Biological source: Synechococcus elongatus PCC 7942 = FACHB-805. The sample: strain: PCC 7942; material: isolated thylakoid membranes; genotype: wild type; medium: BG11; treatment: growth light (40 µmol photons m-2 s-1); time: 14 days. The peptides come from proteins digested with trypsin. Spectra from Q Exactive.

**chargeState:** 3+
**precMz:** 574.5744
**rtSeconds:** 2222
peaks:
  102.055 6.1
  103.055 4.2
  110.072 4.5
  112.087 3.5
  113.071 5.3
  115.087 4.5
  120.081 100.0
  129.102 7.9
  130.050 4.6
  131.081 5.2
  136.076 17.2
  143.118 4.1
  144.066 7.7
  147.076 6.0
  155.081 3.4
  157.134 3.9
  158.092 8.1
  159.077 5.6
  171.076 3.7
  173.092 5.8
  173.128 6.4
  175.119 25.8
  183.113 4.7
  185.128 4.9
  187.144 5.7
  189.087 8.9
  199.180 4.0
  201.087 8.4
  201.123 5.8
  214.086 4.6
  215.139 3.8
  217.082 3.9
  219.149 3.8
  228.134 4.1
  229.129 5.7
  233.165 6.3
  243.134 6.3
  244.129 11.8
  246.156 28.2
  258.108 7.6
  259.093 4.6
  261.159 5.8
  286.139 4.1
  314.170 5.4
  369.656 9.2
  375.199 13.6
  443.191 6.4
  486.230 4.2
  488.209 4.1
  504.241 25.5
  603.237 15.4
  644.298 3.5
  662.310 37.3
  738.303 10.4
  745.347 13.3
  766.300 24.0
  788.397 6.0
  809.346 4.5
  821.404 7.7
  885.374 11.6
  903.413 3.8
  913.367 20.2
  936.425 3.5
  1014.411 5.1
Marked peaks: {"y1": 175.119, "y2": 246.156, "y3": 375.199, "y4": 504.241, "y6": 662.310, "y7": 809.346, "b2": 217.082, "b4": 488.209, "b5": 603.237, "b6": 766.300, "b7": 913.367, "y1-NH3": 158.092, "y2-NH3": 229.129, "y4-H2O": 486.230, "y6-H2O": 644.298, "y7-CH4SO": 745.347, "a2": 189.087, "a6": 738.303, "a7": 885.374, "int(SA-CO)": 131.081, "int(SA)": 159.077, "int(AE-CO)": 173.092, "int(AE)": 201.087, "int(EE)": 259.093, "imm(E)": 102.055, "imm(R-NH3)": 112.087, "imm(F)": 120.081, "imm(Y)": 136.076}
ID: DTDRDYFM(+15.99)SAEEAR (confidence 0.99)
PTMs: oxidation on M8
Formula: C70H104N20O29S
Share of listed intensity explained: 68%
From protein: ATP-dependent Clp protease proteolytic subunit 3 (clpP3, Q9L4P3)